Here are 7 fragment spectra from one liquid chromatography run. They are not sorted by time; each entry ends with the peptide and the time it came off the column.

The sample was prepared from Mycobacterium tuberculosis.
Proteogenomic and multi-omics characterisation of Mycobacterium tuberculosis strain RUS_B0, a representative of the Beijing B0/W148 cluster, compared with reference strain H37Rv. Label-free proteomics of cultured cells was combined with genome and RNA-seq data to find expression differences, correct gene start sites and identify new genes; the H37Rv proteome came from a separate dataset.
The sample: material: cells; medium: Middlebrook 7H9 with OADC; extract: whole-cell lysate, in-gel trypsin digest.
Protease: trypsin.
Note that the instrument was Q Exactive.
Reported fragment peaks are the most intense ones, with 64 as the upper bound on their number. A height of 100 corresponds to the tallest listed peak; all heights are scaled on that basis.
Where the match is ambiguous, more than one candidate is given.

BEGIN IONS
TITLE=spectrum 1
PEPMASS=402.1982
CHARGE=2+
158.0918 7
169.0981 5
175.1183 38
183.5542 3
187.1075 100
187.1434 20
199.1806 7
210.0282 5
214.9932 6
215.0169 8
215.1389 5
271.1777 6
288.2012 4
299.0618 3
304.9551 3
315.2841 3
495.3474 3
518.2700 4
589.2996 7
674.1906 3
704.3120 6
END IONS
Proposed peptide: VDGEDLR
Confidence: 0.95
Ions assigned: 187.1075 a2, 175.1183 y1, 589.2996 y5, 158.0918 y1-NH3, 704.3120 y6, 271.1777 y2-NH3, 288.2012 y2
Eluted at 15.7 min

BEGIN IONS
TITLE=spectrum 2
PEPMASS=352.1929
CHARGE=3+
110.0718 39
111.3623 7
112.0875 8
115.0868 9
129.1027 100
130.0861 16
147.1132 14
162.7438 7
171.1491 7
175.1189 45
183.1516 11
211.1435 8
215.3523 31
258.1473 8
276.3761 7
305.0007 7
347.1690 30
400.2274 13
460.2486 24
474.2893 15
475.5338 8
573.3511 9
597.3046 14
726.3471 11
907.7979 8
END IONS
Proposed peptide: VKTEHLGDR
Confidence: 0.98
Ions assigned: 175.1189 y1, 110.0718 imm H, 347.1690 y3, 460.2486 y4, 597.3046 y5, 726.3471 y6, 211.1435 b2-NH3, 112.0875 imm R-NH3
Eluted at 11.4 min

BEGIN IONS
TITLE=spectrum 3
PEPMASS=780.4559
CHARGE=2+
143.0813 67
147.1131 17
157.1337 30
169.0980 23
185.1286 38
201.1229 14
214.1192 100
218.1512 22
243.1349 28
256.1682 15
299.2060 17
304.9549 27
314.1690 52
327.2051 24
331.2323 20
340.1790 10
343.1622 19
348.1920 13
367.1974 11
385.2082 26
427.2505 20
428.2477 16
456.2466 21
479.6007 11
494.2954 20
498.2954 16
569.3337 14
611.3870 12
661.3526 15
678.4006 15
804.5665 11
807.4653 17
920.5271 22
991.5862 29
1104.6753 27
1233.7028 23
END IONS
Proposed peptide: AAALELALEALYLAK
Confidence: 0.99
Ions assigned: 214.1192 b3, 143.0813 b2, 314.1690 int(ALE), 185.1286 int(AL), 157.1337 int(AL-CO), 991.5862 y9, 243.1349 int(LE), 1104.6753 y10, 385.2082 int(AALE), 327.2051 b4, 1233.7028 y11, 920.5271 y8, 218.1512 y2, 456.2466 b5, 494.2954 y4, 331.2323 y3, 147.1131 y1, 299.2060 a4, 807.4653 y7, 256.1682 int(AAL), 569.3337 b6, 201.1229 y2-NH3, 348.1920 int(ALY)
Eluted at 76.1 min

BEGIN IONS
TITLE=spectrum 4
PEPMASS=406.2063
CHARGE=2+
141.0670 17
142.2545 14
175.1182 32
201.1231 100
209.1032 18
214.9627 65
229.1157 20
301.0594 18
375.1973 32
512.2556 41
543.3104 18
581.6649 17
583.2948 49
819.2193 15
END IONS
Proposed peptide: DLAHAER
Confidence: 0.99
Ions assigned: 201.1231 a2, 583.2948 y5, 512.2556 y4, 375.1973 y3, 175.1182 y1, 229.1157 b2, 209.1032 int(AH)
Eluted at 13.2 min

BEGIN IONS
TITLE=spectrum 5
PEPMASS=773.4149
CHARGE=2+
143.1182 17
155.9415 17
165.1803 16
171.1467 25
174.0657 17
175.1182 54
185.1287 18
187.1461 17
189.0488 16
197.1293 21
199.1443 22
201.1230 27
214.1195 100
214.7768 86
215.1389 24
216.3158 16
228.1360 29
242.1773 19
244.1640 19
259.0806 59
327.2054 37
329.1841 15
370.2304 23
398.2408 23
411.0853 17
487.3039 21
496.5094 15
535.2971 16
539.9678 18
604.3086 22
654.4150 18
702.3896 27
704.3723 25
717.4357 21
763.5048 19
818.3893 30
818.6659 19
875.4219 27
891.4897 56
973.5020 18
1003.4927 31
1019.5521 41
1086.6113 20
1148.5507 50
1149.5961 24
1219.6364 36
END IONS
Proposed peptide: VNLAEQSSGLSAITR
Confidence: 0.99
Ions assigned: 214.1195 b2, 891.4897 y9, 175.1182 y1, 1019.5521 y10, 327.2054 b3, 1219.6364 y12, 398.2408 b4, 717.4357 y7, 329.1841 int(GLSA)
Eluted at 56.3 min

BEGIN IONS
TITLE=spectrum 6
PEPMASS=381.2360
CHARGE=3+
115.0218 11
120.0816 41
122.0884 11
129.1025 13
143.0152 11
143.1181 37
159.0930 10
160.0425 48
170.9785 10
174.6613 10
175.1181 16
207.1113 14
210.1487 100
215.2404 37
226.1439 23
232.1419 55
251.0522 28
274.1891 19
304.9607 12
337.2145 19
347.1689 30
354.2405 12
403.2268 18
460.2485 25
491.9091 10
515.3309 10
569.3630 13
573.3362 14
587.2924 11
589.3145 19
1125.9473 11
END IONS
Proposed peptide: IKDLVIIDGR
Confidence: 0.99
Ions assigned: 232.1419 y2, 347.1689 y3, 460.2485 y4, 175.1181 y1, 573.3362 y5, 569.3630 b5
Eluted at 35.4 min

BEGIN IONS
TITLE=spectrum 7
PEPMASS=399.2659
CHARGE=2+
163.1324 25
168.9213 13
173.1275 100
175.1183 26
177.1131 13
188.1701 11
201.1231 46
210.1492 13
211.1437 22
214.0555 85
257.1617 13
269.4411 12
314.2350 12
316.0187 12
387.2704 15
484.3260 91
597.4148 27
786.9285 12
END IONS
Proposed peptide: SLLPIVR
Confidence: 0.95
Ions assigned: 173.1275 a2, 484.3260 y4, 201.1231 b2, 597.4148 y5, 175.1183 y1, 211.1437 int(LP), 387.2704 y3, 257.1617 y2-NH3
Eluted at 46.1 min